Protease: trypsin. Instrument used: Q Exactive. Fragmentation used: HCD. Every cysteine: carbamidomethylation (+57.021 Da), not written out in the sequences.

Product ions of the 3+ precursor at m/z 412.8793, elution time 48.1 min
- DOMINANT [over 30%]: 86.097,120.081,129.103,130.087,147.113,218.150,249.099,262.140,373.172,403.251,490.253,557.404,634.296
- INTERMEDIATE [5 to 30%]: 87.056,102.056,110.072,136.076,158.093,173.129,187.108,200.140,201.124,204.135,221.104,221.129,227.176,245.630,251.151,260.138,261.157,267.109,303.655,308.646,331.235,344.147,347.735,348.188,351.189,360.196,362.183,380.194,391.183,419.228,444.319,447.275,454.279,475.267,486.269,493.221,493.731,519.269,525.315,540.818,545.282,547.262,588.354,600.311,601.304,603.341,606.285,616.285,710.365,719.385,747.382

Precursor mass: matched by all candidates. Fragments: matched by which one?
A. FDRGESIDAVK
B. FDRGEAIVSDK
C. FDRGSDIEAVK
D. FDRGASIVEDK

(D)

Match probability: 99%
Assigned peaks: L/I immonium at 86.10, E immonium at 102.06, F immonium at 120.08, y1-H2O at 129.10, y1-NH3 at 130.09, y1 at 147.11, internal-SI-CO at 173.13, internal-SI at 201.12, y4^2+ at 245.63, y2 at 262.14, b6-H2O^2+ at 308.65, internal-VED at 344.15, y3-H2O at 373.17, y3 at 391.18, y4 at 490.25, a5 at 519.27, y10^2+ at 545.28, b5 at 547.26, y5 at 603.34, b6-H2O at 616.29, b6 at 634.30, a7 at 719.39, b7 at 747.38